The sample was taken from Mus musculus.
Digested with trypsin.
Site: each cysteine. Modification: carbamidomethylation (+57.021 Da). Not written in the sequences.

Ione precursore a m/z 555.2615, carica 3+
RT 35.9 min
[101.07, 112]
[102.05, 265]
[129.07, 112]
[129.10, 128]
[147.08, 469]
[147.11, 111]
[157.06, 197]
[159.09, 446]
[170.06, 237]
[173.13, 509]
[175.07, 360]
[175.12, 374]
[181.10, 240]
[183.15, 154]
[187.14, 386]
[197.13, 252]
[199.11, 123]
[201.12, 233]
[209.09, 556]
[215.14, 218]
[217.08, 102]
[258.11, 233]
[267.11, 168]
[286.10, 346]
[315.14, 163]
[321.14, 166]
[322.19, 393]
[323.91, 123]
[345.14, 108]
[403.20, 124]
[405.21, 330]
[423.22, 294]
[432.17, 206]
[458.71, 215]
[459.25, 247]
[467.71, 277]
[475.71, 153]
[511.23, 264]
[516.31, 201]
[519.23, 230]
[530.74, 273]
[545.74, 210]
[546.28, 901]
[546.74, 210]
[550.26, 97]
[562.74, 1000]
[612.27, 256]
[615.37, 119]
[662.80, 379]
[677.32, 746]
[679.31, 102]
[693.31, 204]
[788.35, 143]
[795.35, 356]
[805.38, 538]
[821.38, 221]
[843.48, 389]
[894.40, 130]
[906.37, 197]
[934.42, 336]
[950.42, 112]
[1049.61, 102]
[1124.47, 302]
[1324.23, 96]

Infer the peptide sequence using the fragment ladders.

Precursor m/z = 555.2615, charge = 3+, neutral mass = 1662.763 Da.

y ions: C-terminus first, starting mass water plus a proton (19.018):
y1 175.12: +156.10 = R
y2 322.19: +147.07 = F
y3 459.25: +137.06 = H
y4 546.28: +87.03 = S
y5 693.31: +147.03 = M(+15.99)
y6 821.38: +128.07 = Q
y7 950.42: +129.04 = E
y9 1124.47: +174.05 = tentatively S + S
MH+ - last y ion: 539.30 = an unread stretch

These steps get as far as [gap 539.30][gap 174.05]EQM(+15.99)SHFR, leaving the gaps open.

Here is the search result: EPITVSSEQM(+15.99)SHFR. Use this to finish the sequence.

EPITV accounts for the 539.30 gap (calc. 539.296).
SS accounts for the 174.05 gap (calc. 174.064).
Whole peptide: calculated 1662.767 Da, measured 1662.763.

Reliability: 0.99
Peak assignments:
101.07 imm(Q)
102.05 a1
175.12 y1
199.11 a2
209.09 b2-H2O
322.19 y2
345.14 internal SEQ
423.22 b4-H2O
432.17 internal SSEQ
459.25 y3
475.71 y7++
519.23 y8++
530.74 y9-CH4SO++
546.28 y4
562.74 y9++
612.27 y10++
662.80 y11++
693.31 y5
821.38 y6
950.42 y7
1124.47 y9